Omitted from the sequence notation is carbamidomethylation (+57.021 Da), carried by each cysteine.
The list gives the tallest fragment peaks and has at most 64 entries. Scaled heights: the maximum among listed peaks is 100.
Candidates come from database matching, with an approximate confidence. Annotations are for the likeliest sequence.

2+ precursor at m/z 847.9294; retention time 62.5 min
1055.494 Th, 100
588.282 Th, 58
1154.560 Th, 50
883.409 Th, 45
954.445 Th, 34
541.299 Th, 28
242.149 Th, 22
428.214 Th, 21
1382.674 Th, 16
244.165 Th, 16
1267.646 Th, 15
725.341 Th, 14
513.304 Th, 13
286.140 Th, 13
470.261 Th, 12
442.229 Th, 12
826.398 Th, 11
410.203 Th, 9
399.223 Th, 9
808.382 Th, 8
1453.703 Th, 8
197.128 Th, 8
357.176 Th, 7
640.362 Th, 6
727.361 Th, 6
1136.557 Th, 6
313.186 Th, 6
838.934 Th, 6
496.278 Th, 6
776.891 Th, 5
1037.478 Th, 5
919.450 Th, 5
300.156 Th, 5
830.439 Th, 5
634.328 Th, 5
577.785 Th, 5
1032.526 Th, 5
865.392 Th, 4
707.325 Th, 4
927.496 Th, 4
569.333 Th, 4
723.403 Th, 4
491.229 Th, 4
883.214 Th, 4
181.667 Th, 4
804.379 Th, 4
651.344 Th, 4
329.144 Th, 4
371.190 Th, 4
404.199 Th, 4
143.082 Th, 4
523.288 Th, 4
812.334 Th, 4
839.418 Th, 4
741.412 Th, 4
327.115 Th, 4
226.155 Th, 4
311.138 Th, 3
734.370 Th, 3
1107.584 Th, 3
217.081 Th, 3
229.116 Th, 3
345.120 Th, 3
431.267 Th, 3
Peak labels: b2+ at 143.082, y2-H2O+ at 226.155, b3+ at 242.149, y2+ at 244.165, int VAD at 286.140, int ADL at 300.156, b4+ at 313.186, int PSC-H2O at 327.115, int PSC at 345.120, int AVAD at 357.176, int VADL at 399.223, y3+ at 404.199, b5-H2O+ at 410.203, b5+ at 428.214, y4+ at 491.229, a6+ at 513.304, b6-H2O+ at 523.288, b6+ at 541.299, y11++ at 577.785, y5+ at 588.282, y12++ at 634.328, b7+ at 640.362, y6-H2O+ at 707.325, b8-H2O+ at 723.403, y6+ at 725.341, y14++ at 727.361, b8+ at 741.412, y15++ at 776.891, y7-H2O+ at 808.382, y7+ at 826.398, precursor-H2O++ at 838.934, precursor-NH3++ at 839.418, y8-H2O+ at 865.392, y8+ at 883.409, y9+ at 954.445, y10-H2O+ at 1037.478, y10+ at 1055.494, b12+ at 1107.584, y11-H2O+ at 1136.557, y11+ at 1154.560, y12+ at 1267.646, y13+ at 1382.674, y14+ at 1453.703
Candidate sequences:
#1 AAVADLVTAGTHPSCPK - 99%
Calculated monoisotopic mass: 1693.8458 Da
Precursor error: -0.9 ppm
Explained intensity: 85%
Bond coverage: 14 of 16
Measured neutral mass: 1693.844 Da

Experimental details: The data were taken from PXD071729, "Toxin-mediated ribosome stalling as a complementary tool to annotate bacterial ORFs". Organism(s): Mycobacterium tuberculosis H37Rv. Digestion was done with trypsin. The peptides were measured on Orbitrap Eclipse.